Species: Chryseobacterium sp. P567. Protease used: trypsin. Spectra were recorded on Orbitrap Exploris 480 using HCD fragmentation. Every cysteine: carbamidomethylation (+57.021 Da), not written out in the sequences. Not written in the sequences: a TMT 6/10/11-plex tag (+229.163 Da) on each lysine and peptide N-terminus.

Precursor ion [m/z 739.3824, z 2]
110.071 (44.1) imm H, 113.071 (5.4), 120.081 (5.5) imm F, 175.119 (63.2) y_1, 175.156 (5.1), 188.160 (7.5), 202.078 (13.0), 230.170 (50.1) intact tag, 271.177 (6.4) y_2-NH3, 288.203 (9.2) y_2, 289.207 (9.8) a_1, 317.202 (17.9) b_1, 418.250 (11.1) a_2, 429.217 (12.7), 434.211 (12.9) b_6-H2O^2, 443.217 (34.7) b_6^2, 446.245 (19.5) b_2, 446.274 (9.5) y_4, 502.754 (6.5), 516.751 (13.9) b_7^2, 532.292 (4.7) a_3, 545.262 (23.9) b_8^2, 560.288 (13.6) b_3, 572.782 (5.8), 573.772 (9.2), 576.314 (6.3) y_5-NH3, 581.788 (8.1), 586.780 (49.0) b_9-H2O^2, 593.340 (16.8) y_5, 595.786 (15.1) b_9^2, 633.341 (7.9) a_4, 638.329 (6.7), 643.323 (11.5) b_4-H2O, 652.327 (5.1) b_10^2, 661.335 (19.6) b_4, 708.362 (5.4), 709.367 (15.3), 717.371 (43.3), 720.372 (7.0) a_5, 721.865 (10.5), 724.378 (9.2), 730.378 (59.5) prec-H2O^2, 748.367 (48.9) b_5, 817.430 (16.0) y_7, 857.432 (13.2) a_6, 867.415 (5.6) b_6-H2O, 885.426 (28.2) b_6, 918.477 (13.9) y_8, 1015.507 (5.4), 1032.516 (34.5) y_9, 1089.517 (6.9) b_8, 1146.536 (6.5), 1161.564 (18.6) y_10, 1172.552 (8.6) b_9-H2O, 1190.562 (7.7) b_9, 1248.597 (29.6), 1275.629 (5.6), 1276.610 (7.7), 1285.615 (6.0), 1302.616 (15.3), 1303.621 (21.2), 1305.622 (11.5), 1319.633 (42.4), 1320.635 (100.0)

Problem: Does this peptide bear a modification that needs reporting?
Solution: No, nothing to report.

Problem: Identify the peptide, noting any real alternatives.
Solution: SENTSHFGTIR (confidence 99%)

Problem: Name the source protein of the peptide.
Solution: YceI family protein (EU348_15375, A0A411DQ44, Chryseobacterium indologenes), residues 63 to 73.

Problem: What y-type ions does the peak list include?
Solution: y1, y2, y4, y5, y7, y8, y9 and y10.

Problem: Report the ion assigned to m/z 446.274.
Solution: The peak at m/z 446.274 is assigned to y_4, which represents the last 4 residues (GTIR), charge 1+.